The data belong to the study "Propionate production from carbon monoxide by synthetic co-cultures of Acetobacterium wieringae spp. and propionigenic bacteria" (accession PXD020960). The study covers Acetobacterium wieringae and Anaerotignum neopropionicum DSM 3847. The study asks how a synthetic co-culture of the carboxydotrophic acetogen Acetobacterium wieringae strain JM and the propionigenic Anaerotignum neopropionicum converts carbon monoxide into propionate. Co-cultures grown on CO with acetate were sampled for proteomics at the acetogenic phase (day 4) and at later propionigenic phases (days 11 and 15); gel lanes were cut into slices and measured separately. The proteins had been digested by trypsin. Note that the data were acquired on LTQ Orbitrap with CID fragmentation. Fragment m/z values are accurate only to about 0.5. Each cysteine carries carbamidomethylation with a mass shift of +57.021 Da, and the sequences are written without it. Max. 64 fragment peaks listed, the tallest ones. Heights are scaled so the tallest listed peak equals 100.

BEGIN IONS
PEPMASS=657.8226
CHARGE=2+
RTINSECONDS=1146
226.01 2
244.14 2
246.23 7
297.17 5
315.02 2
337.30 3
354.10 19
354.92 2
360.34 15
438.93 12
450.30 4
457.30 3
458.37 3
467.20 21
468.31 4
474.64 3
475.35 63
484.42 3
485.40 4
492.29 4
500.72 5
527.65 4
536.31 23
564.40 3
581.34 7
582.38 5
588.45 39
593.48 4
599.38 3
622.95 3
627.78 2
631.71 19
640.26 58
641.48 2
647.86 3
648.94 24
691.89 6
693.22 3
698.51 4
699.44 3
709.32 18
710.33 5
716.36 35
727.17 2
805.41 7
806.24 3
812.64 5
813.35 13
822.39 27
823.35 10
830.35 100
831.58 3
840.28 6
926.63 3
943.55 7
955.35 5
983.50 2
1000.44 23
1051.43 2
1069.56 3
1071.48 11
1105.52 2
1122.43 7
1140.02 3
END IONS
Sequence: ENAGLNQIDNAR
Estimated probability: 99%
Not ruled out: none in contention
Mods: none; Formula: C52H87N19O21; Explained intensity: 72%; Bond coverage: 9 of 11; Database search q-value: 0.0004; Neutral mass: 1313.631 Da; Order not shown by the fragments: E1-N2, A11-R12
Peak identities:
- 226.01: b(2)-H2O
- 244.14: b(2)
- 246.23: y(2)
- 297.17: b(3)-H2O
- 315.02: b(3)
- 354.10: b(4)-H2O
- 354.92: b(4)-H2O 13C
- 360.34: y(3)
- 467.20: b(5)-H2O
- 475.35: y(4)
- 485.40: b(5)
- 536.31: y(10)^2
- 581.34: b(6)-H2O
- 588.45: y(5)
- 599.38: b(6)
- 648.94: precursor-H2O^2
- 698.51: y(6)-H2O
- 709.32: b(7)-H2O
- 716.36: y(6)
- 813.35: y(7)-NH3
- 822.39: b(8)-H2O
- 823.35: b(8)-H2O 13C
- 830.35: y(7)
- 943.55: y(8)
- 955.35: b(9)
- 983.50: y(9)-NH3
- 1000.44: y(9)
- 1051.43: b(10)-H2O
- 1069.56: b(10)
- 1071.48: y(10)
- 1122.43: b(11)-H2O